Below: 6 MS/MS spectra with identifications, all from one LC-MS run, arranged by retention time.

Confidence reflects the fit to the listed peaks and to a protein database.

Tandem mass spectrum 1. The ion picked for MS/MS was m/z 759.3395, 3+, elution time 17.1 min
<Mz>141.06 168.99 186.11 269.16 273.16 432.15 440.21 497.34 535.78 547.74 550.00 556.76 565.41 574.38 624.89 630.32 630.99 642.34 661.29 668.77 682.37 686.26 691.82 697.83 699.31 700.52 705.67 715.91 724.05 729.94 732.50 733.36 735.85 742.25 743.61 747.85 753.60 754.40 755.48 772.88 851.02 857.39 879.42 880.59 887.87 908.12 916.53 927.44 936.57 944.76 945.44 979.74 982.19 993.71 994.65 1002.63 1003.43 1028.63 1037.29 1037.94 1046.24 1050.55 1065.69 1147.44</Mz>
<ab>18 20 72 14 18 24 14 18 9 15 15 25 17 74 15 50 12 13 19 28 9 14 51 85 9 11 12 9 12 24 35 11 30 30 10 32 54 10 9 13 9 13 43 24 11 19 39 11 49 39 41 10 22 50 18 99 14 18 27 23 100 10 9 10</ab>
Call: ADSNGGGGRENNPGNFANDREK - 99%
Mods: none | Precursor error: +0.2 ppm | Bond coverage: 12 of 21 | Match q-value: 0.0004 | Stretches of unproven order: D2-N4, G7-N12, N18-D19, R20-E21
Peaks accounted for:
- 432.15: y3+
- 497.34: y8++
- 565.41: b12++
- 574.38: y10++
- 630.32: y18+++
- 642.34: b14++
- 661.29: y5+
- 699.31: b15++
- 732.50: y6+
- 733.36: y6+ iso1
- 735.85: y21+++
- 753.60: precursor-H2O+++
- 772.88: b16++
- 879.42: y7+
- 880.59: y7+ iso1
- 887.87: y16++
- 916.53: y17++
- 944.76: y18++
- 993.71: y8+
- 994.65: y8+ iso1
- 1050.55: y9+
- 1065.69: b21++
- 1147.44: y10+

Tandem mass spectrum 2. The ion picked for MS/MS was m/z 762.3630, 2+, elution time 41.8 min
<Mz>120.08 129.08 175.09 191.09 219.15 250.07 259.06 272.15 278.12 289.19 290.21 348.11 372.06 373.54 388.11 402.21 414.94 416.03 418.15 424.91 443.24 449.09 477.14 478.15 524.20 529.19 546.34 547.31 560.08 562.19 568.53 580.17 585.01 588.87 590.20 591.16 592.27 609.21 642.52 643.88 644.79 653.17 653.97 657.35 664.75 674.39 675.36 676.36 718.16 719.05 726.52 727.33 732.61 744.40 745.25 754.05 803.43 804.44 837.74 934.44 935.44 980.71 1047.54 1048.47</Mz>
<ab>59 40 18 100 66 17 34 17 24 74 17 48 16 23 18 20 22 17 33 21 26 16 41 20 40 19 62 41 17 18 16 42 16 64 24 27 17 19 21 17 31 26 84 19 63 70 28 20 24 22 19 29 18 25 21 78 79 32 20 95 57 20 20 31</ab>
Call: AFEELMEKQENR - 99%
Mods: none | Precursor error: +1.9 ppm | Bond coverage: 10 of 11 | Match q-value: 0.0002 | Stretches of unproven order: A1-F2
Peaks accounted for:
- 120.08: immonium F
- 175.09: y1+
- 191.09: a2+
- 219.15: b2+
- 272.15: y2-NH3+
- 289.19: y2+
- 348.11: b3+
- 402.21: y6++
- 418.15: y3+
- 477.14: b4+
- 524.20: y8++
- 546.34: y4+
- 588.87: y9++
- 590.20: b5+
- 657.35: y5-NH3+
- 674.39: y5+
- 675.36: y5+ iso1
- 803.43: y6+
- 804.44: y6+ iso1
- 934.44: y7+
- 935.44: y7+ iso1
- 1047.54: y8+

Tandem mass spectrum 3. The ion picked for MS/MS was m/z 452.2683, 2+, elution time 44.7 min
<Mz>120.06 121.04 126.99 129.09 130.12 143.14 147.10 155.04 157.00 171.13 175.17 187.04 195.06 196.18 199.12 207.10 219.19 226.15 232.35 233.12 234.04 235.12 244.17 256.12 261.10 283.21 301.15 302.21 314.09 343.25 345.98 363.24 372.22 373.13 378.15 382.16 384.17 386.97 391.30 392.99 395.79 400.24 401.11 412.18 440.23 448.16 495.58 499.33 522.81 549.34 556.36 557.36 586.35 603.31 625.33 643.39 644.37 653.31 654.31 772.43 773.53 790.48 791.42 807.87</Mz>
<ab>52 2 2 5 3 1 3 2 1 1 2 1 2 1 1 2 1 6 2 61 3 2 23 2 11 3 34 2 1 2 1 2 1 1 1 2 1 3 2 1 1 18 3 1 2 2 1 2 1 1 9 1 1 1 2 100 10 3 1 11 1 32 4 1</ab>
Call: IFSGVVGPK - 99%
Mods: none | Precursor error: -0.6 ppm | Bond coverage: 7 of 8 | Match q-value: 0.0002 | Stretches of unproven order: G4-V5
Peaks accounted for:
- 120.06: immonium F
- 129.09: y1-H2O+
- 147.10: y1+
- 226.15: y2-H2O+
- 233.12: a2+
- 244.17: y2+
- 261.10: b2+
- 283.21: y3-H2O+
- 301.15: y3+
- 400.24: y4+
- 401.11: y4+ iso1
- 556.36: y6+
- 557.36: y6+ iso1
- 625.33: y7-H2O+
- 643.39: y7+
- 644.37: y7+ iso1
- 772.43: y8-H2O+
- 773.53: y8-H2O+ iso1
- 790.48: y8+
- 791.42: y8+ iso1

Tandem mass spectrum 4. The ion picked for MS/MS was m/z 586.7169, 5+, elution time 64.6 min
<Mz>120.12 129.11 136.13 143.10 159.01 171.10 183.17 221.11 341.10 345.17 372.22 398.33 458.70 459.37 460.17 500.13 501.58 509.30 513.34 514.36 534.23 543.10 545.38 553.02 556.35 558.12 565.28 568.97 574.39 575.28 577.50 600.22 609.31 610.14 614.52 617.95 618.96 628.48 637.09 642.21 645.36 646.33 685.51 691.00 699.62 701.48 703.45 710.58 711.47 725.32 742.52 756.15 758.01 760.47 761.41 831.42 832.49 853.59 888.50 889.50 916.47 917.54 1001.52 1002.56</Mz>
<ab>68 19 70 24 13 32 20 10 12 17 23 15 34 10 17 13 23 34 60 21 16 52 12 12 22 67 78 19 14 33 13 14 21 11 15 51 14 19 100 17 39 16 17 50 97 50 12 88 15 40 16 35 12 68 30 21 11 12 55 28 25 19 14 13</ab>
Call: AGLRDPDKPIGNYLFTGPTGVGKTEVAR - 99%
Mods: none | Precursor error: +0.8 ppm | Bond coverage: 14 of 27 | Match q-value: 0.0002 | Stretches of unproven order: A1-G2, L3-R4, P6-D7, K8-N12, F15-P18, T24-E25, V26-R28
Peaks accounted for:
- 120.12: immonium F
- 129.11: b2+
- 136.13: immonium Y
- 345.17: y3+
- 398.33: b4+
- 458.70: y9++
- 509.30: y10++
- 513.34: b5+
- 514.36: b5+ iso1
- 575.28: y5+
- 617.95: b12++
- 691.00: b20+++
- 699.62: b13++
- 703.45: y6+
- 710.58: y14++
- 725.32: b7+
- 756.15: b14++
- 758.01: y15-H2O++
- 760.47: y7+
- 761.41: y7+ iso1
- 916.47: y9+
- 917.54: y9+ iso1

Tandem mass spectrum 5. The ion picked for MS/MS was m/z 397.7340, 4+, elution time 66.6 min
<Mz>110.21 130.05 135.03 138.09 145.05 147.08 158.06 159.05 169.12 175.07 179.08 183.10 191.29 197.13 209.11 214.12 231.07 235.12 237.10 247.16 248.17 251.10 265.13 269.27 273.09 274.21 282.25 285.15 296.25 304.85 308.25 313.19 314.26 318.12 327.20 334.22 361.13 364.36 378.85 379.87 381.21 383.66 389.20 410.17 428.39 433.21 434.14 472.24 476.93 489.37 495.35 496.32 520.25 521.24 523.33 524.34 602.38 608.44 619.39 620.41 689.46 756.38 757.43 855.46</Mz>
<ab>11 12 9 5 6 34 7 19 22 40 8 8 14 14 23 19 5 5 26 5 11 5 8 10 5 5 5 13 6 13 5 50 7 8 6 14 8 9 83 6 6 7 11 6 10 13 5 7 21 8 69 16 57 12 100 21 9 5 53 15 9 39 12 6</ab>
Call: GRVPLLPVHVMVDR - 99%
Mods: none | Precursor error: -0.6 ppm | Bond coverage: 11 of 13 | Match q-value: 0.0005 | Stretches of unproven order: G1-R2, V12-D13
Peaks accounted for:
- 110.21: immonium H
- 158.06: y1-NH3+
- 175.07: y1+
- 197.13: b2-NH3+
- 214.12: b2+
- 273.09: y2-NH3+
- 285.15: a3+
- 296.25: b3-NH3+
- 313.19: b3+
- 378.85: y6++
- 389.20: y3+
- 410.17: b4+
- 428.39: y7++
- 476.93: y8++
- 495.35: a5+
- 520.25: y4+
- 521.24: y4+ iso1
- 523.33: b5+
- 524.34: b5+ iso1
- 608.44: a6+
- 619.39: y5+
- 620.41: y5+ iso1
- 756.38: y6+
- 757.43: y6+ iso1
- 855.46: y7+

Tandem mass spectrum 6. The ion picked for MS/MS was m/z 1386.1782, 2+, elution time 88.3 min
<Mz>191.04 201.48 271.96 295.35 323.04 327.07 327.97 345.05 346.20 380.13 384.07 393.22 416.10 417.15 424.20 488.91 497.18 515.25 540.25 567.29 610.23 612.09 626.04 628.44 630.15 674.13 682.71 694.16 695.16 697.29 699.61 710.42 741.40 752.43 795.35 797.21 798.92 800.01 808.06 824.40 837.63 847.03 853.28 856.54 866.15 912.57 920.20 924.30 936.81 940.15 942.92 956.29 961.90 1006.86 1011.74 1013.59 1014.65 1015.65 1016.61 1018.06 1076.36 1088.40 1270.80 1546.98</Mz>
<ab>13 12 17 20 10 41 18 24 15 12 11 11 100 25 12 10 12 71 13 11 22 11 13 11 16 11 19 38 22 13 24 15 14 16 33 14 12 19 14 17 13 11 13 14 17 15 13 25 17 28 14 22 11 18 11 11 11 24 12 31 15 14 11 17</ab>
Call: DTQAVLNPATGQSLGELPLATAADM[+15.9949]DR - 90%
Mods: oxidation on M25 | Precursor error: -0.9 ppm | Bond coverage: 9 of 26 | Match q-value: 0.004 | Stretches of unproven order: D1-Q3, P8-L17, P18-L19, A22-R27
Peaks accounted for:
- 327.07: b3-H2O+
- 345.05: b3+
- 416.10: b4+
- 417.15: b4+ iso1
- 497.18: b5-H2O+
- 515.25: b5+
- 610.23: b6-H2O+
- 628.44: b6+
- 694.16: y6+
- 695.16: y6+ iso1
- 795.35: y7+
- 866.15: y8+
- 1015.65: y20++
- 1076.36: y10+

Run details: Species in the dataset: Rhizobium sp. Leaf68 and Sphingomonas sp. Leaf257. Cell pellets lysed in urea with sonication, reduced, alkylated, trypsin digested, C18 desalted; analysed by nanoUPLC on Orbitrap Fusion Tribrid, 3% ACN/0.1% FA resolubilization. The digestion used trypsin. Instrument: Orbitrap Fusion (fragmentation by HCD). Expect fragment mass errors of up to 0.5 m/z.